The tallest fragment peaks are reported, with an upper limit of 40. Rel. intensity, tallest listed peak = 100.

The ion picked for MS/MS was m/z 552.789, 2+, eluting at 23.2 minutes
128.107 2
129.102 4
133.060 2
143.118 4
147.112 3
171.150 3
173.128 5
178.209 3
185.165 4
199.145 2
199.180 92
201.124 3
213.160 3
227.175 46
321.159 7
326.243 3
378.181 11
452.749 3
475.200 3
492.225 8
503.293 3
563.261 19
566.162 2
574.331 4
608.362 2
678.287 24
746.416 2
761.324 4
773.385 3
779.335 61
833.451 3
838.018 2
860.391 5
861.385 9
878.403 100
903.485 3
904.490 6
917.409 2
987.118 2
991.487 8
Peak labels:
m/z 147.112: y1 +K
m/z 321.159: y2 +C[+71.0371]
m/z 378.181: y3 +G
m/z 492.225: y4 +N
m/z 563.261: y5 +A
m/z 678.287: y6 +D
m/z 779.335: y7 +T
m/z 878.403: y8 +V
m/z 991.487: y9 +I
m/z 227.175: b2 +LI
m/z 326.243: b3 +V
m/z 129.102: y1-18
m/z 475.200: y4-17
m/z 761.324: y7-18
m/z 860.391: y8-18
m/z 199.180: a2
m/z 173.128: int. VT-28
m/z 185.165: int. IV-28
m/z 201.124: int. VT
m/z 213.160: int. IV
Candidate peptides:
* LIVTDANGC[+71.0371]K (prob. 90%)
PTMs: propionamide on C9; Formula: C46H81N13O16S; Matched intensity: 87%; Cleavages seen: 9 of 9; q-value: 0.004; Organism: Flavobacterium johnsoniae; Observed mass: 1103.563 Da; Order not fixed by the main ion series: none

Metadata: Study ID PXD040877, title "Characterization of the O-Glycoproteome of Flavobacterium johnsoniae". This sample is of Flavobacterium johnsoniae UW101 origin. Recorded for this sample: strain: UW101; extract: SDS-PAGE gel bands, trypsin digest. The digestion used trypsin. Data were collected on Orbitrap Fusion Lumos.